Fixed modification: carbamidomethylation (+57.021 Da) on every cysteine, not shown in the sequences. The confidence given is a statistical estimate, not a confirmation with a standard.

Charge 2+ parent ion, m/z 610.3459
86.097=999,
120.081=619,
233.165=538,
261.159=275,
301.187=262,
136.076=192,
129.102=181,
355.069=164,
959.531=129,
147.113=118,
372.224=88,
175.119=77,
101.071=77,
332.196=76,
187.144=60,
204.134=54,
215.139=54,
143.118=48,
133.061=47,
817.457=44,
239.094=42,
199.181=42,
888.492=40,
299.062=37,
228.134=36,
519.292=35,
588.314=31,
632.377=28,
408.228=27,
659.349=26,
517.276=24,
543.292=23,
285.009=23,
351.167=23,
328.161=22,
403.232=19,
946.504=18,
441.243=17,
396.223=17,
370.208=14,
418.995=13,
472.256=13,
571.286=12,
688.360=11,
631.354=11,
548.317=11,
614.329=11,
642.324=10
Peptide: FIAAGQLFAPGK (0.99)
Modifications: none | Precursor error: +0.9 ppm | Explained intensity: 77% | Residues the ladder does not order: F1-I2, G5-Q6
Annotation:
147.113 y1
204.134 y2
301.187 y3
372.224 y4
519.292 y5
632.377 y6
817.457 y8
888.492 y9
959.531 y10
261.159 b2
332.196 b3
403.232 b4
588.314 b6
129.102 y1-H2O
571.286 b6-NH3
233.165 a2
328.161 int. AAGQ
370.208 int. AGQL
86.097 imm. L/I
101.071 imm. Q
120.081 imm. F

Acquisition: The protein sample was treated with trypsin for digestion. The experiment used Q Exactive HF as its mass spectrometer.